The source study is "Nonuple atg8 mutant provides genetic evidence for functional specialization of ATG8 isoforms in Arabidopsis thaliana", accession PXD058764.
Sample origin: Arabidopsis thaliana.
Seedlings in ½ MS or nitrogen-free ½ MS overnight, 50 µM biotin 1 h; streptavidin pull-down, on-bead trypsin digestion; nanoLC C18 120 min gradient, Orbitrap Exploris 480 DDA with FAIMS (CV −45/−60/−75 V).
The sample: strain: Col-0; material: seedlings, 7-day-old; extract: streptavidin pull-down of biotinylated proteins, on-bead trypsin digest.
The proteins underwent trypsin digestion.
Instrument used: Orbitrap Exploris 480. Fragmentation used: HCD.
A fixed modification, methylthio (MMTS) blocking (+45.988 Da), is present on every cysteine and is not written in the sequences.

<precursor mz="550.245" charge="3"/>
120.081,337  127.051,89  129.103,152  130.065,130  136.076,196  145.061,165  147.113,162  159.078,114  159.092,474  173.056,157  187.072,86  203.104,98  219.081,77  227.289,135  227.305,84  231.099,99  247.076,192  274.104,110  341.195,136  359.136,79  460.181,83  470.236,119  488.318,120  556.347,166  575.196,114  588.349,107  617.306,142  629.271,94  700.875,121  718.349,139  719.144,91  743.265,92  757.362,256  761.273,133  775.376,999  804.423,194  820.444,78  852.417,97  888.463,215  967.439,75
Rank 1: N(deam)GETGDWIGTFEGHK, 0.98
PTMs: deamidation on N1
Monoisotopic mass: 1647.7165 Da
Matched intensity: 69%
Bond coverage: 9 of 14
Peaks accounted for: 775.376 is y7+; 159.092 is immonium W; 120.081 is immonium F; 757.362 is y7-H2O+; 888.463 is y8+; 145.061 is a2+; 147.113 is y1+; 173.056 is b2+; 129.103 is y1-H2O+; 617.306 is y5+; 718.349 is y6+; 341.195 is y3+; 761.273 is b7+; 470.236 is y4+; 575.196 is b6+; 159.078 is internal TG; 274.104 is a3+; 231.099 is internal ET; 203.104 is internal ET-CO; 743.265 is b7-H2O+; 187.072 is internal GE; 460.181 is internal TGDW; 359.136 is internal GDW